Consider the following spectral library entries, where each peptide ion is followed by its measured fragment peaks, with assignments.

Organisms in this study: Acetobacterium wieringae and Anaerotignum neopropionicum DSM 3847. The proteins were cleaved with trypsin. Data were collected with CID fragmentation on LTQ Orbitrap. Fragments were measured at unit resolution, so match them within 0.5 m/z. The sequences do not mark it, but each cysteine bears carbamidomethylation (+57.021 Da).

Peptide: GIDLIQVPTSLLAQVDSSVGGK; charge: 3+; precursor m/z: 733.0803
261.2=118 (y3)
399.0=141
430.0=104
512.0=349
534.4=193 (y6)
583.1=94
609.4=78
625.5=181
626.4=114
640.4=295 (b6)
649.4=883 (y7)
650.5=90 (y7 M+1)
661.6=159 (b13++)
711.6=270
712.3=87
715.4=153
721.3=207
739.3=248 (b7)
748.5=222 (y8)
774.5=68
775.1=510 (b15++)
779.6=999 (y16++)
810.5=253
834.6=104 (y17-H2O++)
843.3=479 (y17++)
844.0=162
876.4=437 (y9)
900.0=262 (y18++)
910.1=97
925.5=78
938.6=110
947.5=260 (y10)
959.8=221
969.2=89 (b19++)
988.7=104 (b20-H2O++)
997.3=307 (b20++)
1024.6=103 (b10)
1025.8=105
1137.5=112 (b11)
1250.7=104 (b12)
Reliability: 90%

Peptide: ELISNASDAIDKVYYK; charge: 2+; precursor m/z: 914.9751
473.3=165 (y3)
610.5=55 (b6-H2O)
611.3=72 (b6-NH3)
682.3=56 (y5-H2O)
694.1=67 (y12++)
700.3=292 (y5)
737.2=329 (y13++)
738.0=113
794.0=108 (y14++)
794.7=74
815.4=186 (y6)
829.6=86
831.4=72
834.0=86
854.1=53
886.9=61
896.5=72
897.4=233
898.3=73
906.2=999 (parent-H2O++)
997.2=59
999.5=233 (y8)
1000.4=57 (y8 M+1)
1114.7=110 (y9)
1129.4=63 (b11)
1201.3=290 (y10)
1202.0=53
1202.7=125
1222.8=63
1272.5=206 (y11)
1273.4=145 (y11 M+1)
1338.8=69 (b13-H2O)
1356.5=78 (b13)
1357.6=79 (b13 M+1)
1406.6=61
1457.2=68
1474.0=81
1501.9=67
1502.7=67 (b14-NH3)
1682.7=87 (b15)
Reliability: 99%